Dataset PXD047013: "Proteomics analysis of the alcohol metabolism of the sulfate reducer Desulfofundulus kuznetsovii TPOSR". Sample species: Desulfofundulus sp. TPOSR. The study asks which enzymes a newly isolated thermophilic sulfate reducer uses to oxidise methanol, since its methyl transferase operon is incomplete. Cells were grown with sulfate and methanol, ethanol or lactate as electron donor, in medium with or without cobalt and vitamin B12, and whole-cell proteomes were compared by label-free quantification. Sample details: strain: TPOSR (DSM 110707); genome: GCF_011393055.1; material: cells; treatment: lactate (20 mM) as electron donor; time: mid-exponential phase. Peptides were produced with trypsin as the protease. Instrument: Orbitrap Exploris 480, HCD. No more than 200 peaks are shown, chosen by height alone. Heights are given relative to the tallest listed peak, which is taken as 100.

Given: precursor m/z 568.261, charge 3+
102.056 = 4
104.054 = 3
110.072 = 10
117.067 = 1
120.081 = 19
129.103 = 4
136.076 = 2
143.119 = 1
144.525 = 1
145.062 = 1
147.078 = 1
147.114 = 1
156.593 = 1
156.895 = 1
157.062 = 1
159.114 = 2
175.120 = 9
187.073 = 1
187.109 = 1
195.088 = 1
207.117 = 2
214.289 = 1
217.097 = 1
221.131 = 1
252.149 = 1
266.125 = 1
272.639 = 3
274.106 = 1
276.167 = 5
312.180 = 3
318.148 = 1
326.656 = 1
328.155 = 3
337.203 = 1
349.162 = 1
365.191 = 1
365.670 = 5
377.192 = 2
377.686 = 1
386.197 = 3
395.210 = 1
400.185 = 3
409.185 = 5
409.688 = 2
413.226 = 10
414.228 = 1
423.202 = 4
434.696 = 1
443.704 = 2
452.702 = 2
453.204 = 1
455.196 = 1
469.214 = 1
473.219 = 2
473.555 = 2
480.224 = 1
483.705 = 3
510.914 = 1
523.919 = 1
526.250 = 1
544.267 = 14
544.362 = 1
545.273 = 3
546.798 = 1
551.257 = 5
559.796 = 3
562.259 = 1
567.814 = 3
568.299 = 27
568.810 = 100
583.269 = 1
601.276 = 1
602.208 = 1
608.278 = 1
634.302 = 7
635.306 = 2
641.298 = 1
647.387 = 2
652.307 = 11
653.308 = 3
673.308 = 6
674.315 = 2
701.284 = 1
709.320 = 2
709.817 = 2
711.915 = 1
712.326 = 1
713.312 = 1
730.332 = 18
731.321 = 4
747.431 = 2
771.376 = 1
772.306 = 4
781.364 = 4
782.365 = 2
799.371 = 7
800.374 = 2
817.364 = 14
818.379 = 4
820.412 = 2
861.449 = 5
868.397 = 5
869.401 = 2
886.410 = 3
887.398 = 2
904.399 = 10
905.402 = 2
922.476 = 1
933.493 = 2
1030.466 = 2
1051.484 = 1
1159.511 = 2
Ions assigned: y1 175.120; y2 312.180; y2^2 156.593; y3 413.226; y3^2 207.117; y4 544.267; y4^2 272.639; y5 673.308; y6 730.332; y6^2 365.670; y7 817.364; y7^2 409.185; y8 904.399; y8^2 452.702; y9 1051.484; y13^2 709.320; y13^3 473.219; y14^3 510.914; b4 423.202; b5 480.224; b6 551.257; b7 652.307; b7^2 326.656; b8 799.371; b8^2 400.185; b9 886.410; b9^2 443.704; b11 1030.466; b12 1159.511; y3-18 395.210; y4-18 526.250; y5-18^2 328.155; y6-18 712.326; y6-17 713.312; b7-18 634.302; b8-18 781.364; b9-18 868.397; b9-18^2 434.696; a2 145.062; a8 771.376; p-18^3 562.259; int(GE) 187.073; int(HG) 195.088; int(HGA) 266.125; int(SGE) 274.106; immonium E 102.056; immonium M 104.054; immonium H 110.072; immonium F 120.081; y7^2+i 409.688; y3+i 414.228; y8^2+i 453.204; y13^3+i 473.555; y4+i 545.273; b7-18+i 635.306; b7+i 653.308; y5+i 674.315; y13^2+i 709.817; b8-18+i 782.365; b8+i 800.374; b9-18+i 869.401; y8+i 905.402
Best candidate: DGIHGATFSSGEMTHR
Assignment confidence: 99%
Lower-ranked matches: none
Formula: C70H107N23O25S
Calculated mass: 1701.7529 Da
Explained intensity: 53%
Bond coverage: 14 of 15
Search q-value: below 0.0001
Measured neutral mass: 1701.761 Da
Order taken from the database: D1-G2